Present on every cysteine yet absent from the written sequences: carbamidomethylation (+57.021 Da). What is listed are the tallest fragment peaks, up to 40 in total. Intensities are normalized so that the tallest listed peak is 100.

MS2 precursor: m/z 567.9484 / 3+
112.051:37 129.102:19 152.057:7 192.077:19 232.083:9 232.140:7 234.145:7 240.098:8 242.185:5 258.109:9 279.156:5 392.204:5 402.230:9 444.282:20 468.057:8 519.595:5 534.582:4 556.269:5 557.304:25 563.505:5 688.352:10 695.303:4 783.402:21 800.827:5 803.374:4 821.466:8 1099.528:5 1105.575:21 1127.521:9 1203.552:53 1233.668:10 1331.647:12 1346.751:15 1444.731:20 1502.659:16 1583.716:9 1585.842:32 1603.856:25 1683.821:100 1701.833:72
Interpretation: EQLKPRS[Phospho]PEPVEGR, probability 90%
PTMs: phosphorylation on S7
Calculated mass: 1700.8247 Da
Explained intensity: 45%
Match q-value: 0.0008
From protein: Radial spoke protein 3 (A0A913XV93)
Position in protein: 92-105
Species: Exaiptasia diaphana
Neutral mass: 1700.823 Da
Stretches of unproven order: E1-Q2, P5-S7, P8-E9, P10-E12, G13-R14
Peaks accounted for: 232.140 y2; 240.098 b2-18; 258.109 b2; 279.156 y5^2; 392.204 y7^2; 557.304 y5; 783.402 y7; 821.466 b7-98; 1105.575 y10-98; 1127.521 b9-18; 1203.552 y10; 1233.668 y11-98; 1331.647 y11; 1346.751 y12-98; 1444.731 y12; 1701.833 precursor

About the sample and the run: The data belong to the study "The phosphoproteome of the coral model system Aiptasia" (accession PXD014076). The sample derives from Exaiptasia diaphana. Sample conditions: material: whole anemones; extract: TiO2 phosphopeptide enrichment after high pH fractionation. The digestion used trypsin. These are deconvoluted peaks, so an ion of higher charge, the precursor included, can appear at its 1+ m/z.